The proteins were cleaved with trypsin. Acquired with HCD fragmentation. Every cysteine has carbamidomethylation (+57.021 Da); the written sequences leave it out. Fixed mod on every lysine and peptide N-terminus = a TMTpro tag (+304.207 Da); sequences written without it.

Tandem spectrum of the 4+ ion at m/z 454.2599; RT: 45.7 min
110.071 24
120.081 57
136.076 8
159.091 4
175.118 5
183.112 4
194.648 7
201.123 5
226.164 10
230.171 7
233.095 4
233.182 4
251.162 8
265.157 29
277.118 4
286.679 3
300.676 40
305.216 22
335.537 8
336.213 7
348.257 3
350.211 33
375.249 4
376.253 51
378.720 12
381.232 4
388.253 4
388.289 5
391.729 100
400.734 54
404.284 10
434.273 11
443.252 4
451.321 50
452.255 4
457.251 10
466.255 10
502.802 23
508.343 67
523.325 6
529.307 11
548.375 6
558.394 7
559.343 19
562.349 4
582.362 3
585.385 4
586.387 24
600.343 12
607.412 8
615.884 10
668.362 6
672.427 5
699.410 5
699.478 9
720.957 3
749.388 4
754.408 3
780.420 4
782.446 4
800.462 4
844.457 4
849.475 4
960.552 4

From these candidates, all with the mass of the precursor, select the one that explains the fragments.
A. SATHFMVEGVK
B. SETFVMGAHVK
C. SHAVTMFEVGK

C (SHAVTMFEVGK). Matched b and y ions by option: 3 for A, 2 for B and 13 for C.

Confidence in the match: confident, 99%
Peaks accounted for: {"451.32": "y(1)", "226.16": "y(1) 2+", "508.34": "y(2)", "607.41": "y(3)", "529.31": "b(2)", "265.16": "b(2) 2+", "600.34": "b(3)", "300.68": "b(3) 2+", "699.41": "b(4)", "350.21": "b(4) 2+", "800.46": "b(5)", "400.73": "b(5) 2+", "466.26": "b(6) 2+", "782.45": "b(5)-H2O", "391.73": "b(5)-H2O 2+", "457.25": "b(6)-H2O 2+", "183.11": "VT-H2O internal", "201.12": "VT internal", "233.10": "TM internal", "277.12": "FE internal", "110.07": "imm(H)", "120.08": "imm(F)", "305.22": "cleaved tag"}